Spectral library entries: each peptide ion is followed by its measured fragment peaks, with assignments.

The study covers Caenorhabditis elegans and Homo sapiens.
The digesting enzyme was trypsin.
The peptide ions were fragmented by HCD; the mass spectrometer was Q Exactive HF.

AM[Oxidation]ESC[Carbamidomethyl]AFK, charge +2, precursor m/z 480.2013
<peaks>
#1 70.065;36
#2 72.081;66
#3 74.060;10
#4 84.044;13 [E-H2O immonium]
#5 84.081;39 [K-NH3 immonium]
#6 86.096;98
#7 86.102;4
#8 88.039;4
#9 101.071;7
#10 102.055;6 [E immonium]
#11 110.071;16
#12 112.050;16
#13 120.080;32 [F immonium]
#14 127.086;17
#15 129.065;3
#16 129.102;38 [y1-H2O]
#17 130.086;23 [y1-NH3]
#18 133.042;4 [C(cam) immonium]
#19 136.061;7
#20 136.075;7
#21 138.055;100
#22 143.118;60
#23 147.112;38 [y1]
#24 155.081;25 [b2-CH4SO]
#25 168.077;11
#26 171.112;17
#27 173.092;3
#28 175.118;13
#29 183.149;5
#30 185.164;44
#31 197.127;4
#32 201.122;4
#33 202.053;17
#34 213.159;6
#35 215.139;4
#36 219.079;10 [b2]
#37 228.134;4
#38 256.128;4
#39 276.168;3 [y2-H2O]
#40 277.085;3
#41 284.123;5 [b3-CH4SO]
#42 294.180;19 [y2]
#43 303.630;3
#44 319.107;4
#45 324.166;7
#46 333.177;5
#47 339.128;4
#48 342.177;13
#49 357.139;3
#50 359.100;6
#51 365.217;6 [y3]
#52 377.109;4
#53 430.132;3
#54 448.146;3
#55 462.215;3
#56 525.248;4 [y4]
#57 533.256;6
#58 602.221;3 [b6-CH4SO]
#59 612.281;12 [y5]
#60 634.304;8
#61 723.305;4 [y6-H2O]
#62 741.323;12 [y6]
#63 745.326;10
#64 788.377;10
</peaks>
Probability correct: 0.99

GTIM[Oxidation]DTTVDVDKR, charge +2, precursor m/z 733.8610
<peaks>
#1 101.071;50
#2 110.071;17
#3 129.102;61
#4 130.086;29
#5 133.043;60
#6 136.076;11
#7 143.117;26
#8 147.113;73
#9 171.112;44
#10 175.119;32 [y1]
#11 183.076;10
#12 199.107;26
#13 200.102;27
#14 204.080;11
#15 223.108;82
#16 223.155;11
#17 226.155;28
#18 232.075;16
#19 234.144;16
#20 244.165;100 [a3]
#21 251.103;23
#22 254.149;30 [b3-H2O]
#23 256.164;20
#24 258.143;10
#25 260.197;39
#26 263.070;11
#27 276.156;13
#28 299.170;34
#29 303.213;73 [y2]
#30 311.134;9
#31 320.124;19
#32 321.175;25
#33 355.198;16 [b4-CH4SO]
#34 361.118;25
#35 371.232;10
#36 411.132;23
#37 425.257;23
#38 443.270;13
#39 462.217;21
#40 517.307;11 [y4]
#41 534.287;17
#42 575.299;11
#43 608.342;18
#44 619.355;72
#45 624.371;11
#46 625.375;60
#47 632.338;19 [y5]
#48 653.350;14
#49 671.354;68
#50 731.406;15 [y6]
#51 742.382;34
#52 768.426;13
#53 832.450;21 [y7]
#54 855.469;19
#55 933.495;18 [y8]
#56 967.515;18
#57 984.502;17
#58 1048.528;26 [y9]
#59 1055.550;18
#60 1078.549;9
#61 1131.567;15 [y10-CH4SO]
#62 1166.621;13
#63 1205.590;12
#64 1215.576;10
</peaks>
Probability correct: 0.98

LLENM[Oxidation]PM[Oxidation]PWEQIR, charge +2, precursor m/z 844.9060
<peaks>
#1 120.080;86
#2 129.102;29
#3 130.086;22
#4 131.081;17
#5 136.076;36
#6 141.066;14
#7 147.113;27
#8 152.057;10
#9 159.076;37
#10 166.086;12
#11 175.118;51 [y1]
#12 181.061;12
#13 181.096;14
#14 183.148;11
#15 185.055;9
#16 186.124;9
#17 199.180;54 [a2]
#18 213.086;9
#19 227.175;37 [b2]
#20 235.107;12
#21 240.133;12
#22 243.134;9
#23 244.092;14
#24 245.094;22
#25 247.110;16
#26 256.092;12
#27 257.161;18
#28 258.144;24
#29 262.086;17
#30 274.103;36
#31 275.171;20
#32 288.201;14 [y2]
#33 292.128;28
#34 303.652;39
#35 373.117;19 [int(ENM[Oxidation]-H2O)]
#36 391.126;15 [int(ENM[Oxidation])]
#37 416.260;23 [y3]
#38 425.240;9
#39 438.236;41
#40 450.240;9
#41 451.241;13
#42 470.262;10 [b4]
#43 508.274;9
#44 536.765;12 [y8²⁺]
#45 545.297;14 [y4]
#46 551.315;11
#47 617.296;13 [b5]
#48 752.393;47
#49 780.914;14
#50 781.402;12
#51 812.901;12
#52 828.435;100 [y6]
#53 899.455;22
#54 900.465;31
#55 911.477;10 [y7-CH4SO]
#56 957.505;9
#57 1008.523;96 [y8-CH4SO]
#58 1010.519;12
#59 1028.500;9
#60 1072.521;77 [y8]
#61 1115.529;10
#62 1130.571;9
#63 1187.557;9
#64 1269.602;9 [y10-CH4SO]
</peaks>
Probability correct: 0.99